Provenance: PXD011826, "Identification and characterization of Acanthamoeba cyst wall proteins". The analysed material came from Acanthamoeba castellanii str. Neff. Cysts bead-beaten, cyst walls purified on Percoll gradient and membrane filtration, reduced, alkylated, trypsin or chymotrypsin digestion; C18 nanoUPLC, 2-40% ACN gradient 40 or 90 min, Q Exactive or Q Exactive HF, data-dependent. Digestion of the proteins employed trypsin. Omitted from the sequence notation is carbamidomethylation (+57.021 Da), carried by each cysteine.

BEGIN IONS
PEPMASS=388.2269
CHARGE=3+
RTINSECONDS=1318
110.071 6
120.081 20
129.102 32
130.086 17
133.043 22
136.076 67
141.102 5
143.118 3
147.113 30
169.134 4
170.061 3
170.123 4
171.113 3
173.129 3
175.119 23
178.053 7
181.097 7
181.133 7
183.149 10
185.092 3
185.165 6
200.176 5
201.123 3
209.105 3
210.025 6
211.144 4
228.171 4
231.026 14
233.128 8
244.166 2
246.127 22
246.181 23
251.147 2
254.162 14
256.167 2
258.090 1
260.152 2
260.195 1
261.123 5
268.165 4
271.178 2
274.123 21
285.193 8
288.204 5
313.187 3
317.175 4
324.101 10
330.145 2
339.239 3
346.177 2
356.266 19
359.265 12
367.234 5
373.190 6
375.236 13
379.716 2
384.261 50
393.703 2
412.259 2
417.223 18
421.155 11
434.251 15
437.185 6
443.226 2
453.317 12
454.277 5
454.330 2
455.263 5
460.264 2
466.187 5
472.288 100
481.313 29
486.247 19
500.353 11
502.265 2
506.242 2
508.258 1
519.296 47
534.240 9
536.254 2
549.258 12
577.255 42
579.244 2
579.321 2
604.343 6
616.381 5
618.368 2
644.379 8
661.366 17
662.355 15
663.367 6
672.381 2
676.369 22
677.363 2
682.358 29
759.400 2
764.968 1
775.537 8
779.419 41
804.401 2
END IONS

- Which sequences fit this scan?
  KVGVPYCIVK
Match probability: 99%
Alternatives: nothing close

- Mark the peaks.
  136.08: imm. Y; 384.26: b4; 519.30: y4; 779.42: y6; 129.10: y1-H2O; 147.11: y1; 682.36: y5; 481.31: b5; 246.18: y2; 133.04: imm. C(cam); 356.27: a4; 130.09: y1-NH3; 359.27: y3; 453.32: a5; 421.16: int PYC; 534.24: int PYCI; 644.38: b6; 285.19: b3; 437.19: int YCI; 373.19: int CIV; 616.38: a6; 367.23: b4-NH3; 200.18: a2; 228.17: b2; 211.14: b2-NH3; 268.17: b3-NH3; 804.40: b7; 260.15: y4²⁺; 536.25: int YCIV; 502.27: y4-NH3; 393.70: b7-H2O²⁺; 256.17: int VGV